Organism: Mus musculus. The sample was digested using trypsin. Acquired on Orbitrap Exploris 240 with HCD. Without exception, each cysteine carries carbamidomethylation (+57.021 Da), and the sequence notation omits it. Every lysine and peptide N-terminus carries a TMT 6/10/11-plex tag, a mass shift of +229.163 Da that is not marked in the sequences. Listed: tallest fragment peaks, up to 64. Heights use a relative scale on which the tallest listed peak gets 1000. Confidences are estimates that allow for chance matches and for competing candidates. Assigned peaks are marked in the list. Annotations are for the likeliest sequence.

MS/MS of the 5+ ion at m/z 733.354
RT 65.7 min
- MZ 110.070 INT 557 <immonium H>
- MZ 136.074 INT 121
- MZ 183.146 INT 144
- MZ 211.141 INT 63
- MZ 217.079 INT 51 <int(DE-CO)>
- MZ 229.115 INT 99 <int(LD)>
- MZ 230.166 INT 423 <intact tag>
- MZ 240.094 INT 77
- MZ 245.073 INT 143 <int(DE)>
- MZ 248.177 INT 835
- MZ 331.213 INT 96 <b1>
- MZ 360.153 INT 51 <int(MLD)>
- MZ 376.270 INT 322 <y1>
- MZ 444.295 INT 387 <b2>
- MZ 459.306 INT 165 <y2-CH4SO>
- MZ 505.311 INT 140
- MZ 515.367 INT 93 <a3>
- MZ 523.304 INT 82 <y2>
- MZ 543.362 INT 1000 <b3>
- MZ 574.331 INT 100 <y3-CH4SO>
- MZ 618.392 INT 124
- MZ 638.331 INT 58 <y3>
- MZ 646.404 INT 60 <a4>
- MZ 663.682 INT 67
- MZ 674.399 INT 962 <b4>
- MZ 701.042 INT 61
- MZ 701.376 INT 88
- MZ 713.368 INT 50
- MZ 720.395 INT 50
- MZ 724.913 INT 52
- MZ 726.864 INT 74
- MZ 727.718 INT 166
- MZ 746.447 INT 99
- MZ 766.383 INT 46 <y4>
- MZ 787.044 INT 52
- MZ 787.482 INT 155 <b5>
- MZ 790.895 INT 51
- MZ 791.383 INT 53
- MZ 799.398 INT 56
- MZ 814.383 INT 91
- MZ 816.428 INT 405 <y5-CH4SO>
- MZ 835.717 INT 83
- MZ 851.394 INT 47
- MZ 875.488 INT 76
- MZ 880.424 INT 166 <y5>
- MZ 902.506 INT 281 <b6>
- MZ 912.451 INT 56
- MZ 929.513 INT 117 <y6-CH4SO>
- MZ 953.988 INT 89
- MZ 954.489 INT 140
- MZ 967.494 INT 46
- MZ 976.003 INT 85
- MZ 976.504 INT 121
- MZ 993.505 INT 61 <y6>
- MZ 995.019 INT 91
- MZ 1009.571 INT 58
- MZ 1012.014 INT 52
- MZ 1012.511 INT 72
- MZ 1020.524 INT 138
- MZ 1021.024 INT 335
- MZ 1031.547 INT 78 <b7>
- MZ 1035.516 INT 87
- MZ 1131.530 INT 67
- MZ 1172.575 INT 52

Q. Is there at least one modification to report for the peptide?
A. Yes, this peptide has oxidation on M19 and oxidation on M26.

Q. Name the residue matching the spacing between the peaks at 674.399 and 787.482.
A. The residue matching the gap of 113.083 is leucine or isoleucine (L/I), residue mass 113.084.

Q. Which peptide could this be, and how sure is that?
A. TLVMLDEQGEQLDRVEEGM(ox)NHINQDM(ox)K (confidence 99%)

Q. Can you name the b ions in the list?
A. b1, b2, b3, b4, b5, b6 and b7.